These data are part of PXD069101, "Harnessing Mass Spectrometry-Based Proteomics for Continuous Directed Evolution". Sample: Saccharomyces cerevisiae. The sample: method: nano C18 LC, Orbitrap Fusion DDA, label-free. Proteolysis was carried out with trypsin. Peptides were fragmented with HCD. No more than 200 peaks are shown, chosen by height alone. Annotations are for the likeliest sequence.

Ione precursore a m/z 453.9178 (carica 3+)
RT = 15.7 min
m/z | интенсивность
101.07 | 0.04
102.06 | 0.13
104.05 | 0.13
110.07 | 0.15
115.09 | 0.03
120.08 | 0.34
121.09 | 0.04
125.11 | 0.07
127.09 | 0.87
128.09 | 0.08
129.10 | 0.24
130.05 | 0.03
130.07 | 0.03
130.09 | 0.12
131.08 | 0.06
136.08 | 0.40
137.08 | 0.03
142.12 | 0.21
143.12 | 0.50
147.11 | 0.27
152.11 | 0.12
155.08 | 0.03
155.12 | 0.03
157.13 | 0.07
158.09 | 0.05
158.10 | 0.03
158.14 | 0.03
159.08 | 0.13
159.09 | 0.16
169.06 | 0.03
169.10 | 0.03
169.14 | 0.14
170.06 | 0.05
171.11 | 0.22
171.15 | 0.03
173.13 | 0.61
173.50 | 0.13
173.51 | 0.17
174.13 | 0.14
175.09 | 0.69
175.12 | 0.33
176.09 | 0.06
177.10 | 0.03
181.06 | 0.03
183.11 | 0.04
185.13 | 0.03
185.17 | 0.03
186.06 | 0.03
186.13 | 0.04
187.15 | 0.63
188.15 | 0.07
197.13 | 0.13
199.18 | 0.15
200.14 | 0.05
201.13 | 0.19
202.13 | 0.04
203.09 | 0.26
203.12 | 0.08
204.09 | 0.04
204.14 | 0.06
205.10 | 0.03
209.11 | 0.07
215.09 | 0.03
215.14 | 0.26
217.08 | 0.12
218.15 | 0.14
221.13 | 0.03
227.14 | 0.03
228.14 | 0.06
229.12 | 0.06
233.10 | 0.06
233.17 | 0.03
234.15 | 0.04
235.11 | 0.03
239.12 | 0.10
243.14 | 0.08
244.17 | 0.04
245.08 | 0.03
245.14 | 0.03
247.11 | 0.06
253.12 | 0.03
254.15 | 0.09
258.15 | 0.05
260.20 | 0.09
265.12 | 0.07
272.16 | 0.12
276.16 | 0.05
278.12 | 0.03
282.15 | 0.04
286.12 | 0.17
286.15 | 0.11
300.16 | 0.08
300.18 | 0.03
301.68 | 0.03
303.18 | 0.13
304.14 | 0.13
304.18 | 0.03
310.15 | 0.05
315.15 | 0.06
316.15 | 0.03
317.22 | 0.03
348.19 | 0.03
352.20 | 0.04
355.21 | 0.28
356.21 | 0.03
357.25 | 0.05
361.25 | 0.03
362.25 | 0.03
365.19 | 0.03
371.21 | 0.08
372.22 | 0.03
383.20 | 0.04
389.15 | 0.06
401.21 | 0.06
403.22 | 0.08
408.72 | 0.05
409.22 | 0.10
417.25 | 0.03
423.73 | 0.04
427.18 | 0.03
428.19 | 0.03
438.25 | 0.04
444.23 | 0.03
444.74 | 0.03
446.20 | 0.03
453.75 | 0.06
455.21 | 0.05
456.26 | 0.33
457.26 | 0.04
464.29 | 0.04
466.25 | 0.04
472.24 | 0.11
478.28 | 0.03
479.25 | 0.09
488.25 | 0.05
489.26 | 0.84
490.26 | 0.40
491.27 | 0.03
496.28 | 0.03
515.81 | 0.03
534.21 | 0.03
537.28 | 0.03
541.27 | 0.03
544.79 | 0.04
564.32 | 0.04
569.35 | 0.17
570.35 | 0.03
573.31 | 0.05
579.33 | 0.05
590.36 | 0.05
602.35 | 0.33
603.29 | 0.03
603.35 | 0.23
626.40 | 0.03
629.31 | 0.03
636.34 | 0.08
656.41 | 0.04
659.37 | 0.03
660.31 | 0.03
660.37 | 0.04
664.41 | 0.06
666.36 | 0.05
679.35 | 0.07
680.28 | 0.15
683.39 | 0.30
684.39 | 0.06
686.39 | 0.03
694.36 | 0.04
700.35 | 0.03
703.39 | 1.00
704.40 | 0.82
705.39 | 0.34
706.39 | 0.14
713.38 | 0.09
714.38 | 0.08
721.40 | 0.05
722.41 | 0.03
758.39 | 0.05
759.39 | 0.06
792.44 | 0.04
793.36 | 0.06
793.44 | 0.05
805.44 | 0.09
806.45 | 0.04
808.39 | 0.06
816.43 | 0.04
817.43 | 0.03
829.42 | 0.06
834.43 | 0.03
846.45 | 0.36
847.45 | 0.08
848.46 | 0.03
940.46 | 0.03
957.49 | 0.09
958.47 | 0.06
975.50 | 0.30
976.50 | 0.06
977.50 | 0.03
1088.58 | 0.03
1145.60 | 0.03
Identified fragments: y1 147.11 | y2 218.15 | y3 355.21 | y4 456.26 | y5 569.35 | y6 683.39 | y7 846.45 | y7^2 423.73 | y8 975.50 | y8^2 488.25 | y9 1088.58 | y9^2 544.79 | y10 1145.60 | y10^2 573.31 | b2 215.14 | b3 272.16 | y1-H2O 129.10 | y1-NH3 130.09 | y2-H2O 200.14 | y2-NH3 201.13 | y4-H2O 438.25 | y6-NH3 666.36 | y7-NH3 829.42 | y8-H2O 957.49 | y8-NH3 958.47 | y8-H2O^2 479.25 | b2-H2O 197.13 | b3-H2O 254.15 | b5-H2O 496.28 | a2 187.15 | a3 244.17 | internal GLE-H2O 282.15 | internal GLE 300.16 | internal THA 310.15 | internal LTH 352.20 | internal TGLE 401.21 | internal NLTH 466.25 | imm E 102.06 | imm H 110.07 | imm Y 136.08 | imm Y 13C 137.08 | a2 13C 188.15 | y2-NH3 13C 202.13 | y3 13C 356.21 | y4 13C 457.26 | y5 13C 570.35 | y6 13C 684.39 | y7 13C 847.45 | y7 13C2 848.46 | y8 13C 976.50 | y8 13C2 977.50
Peptide call: LTGLEYNLTHAK (confidence 0.99)
Modifications: none; Formula: C61H98N16O19; Calculated monoisotopic mass: 1358.7194 Da; Explained intensity: 29%; Cleavages seen: 10 of 11; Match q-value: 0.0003; Observed mass: 1358.732 Da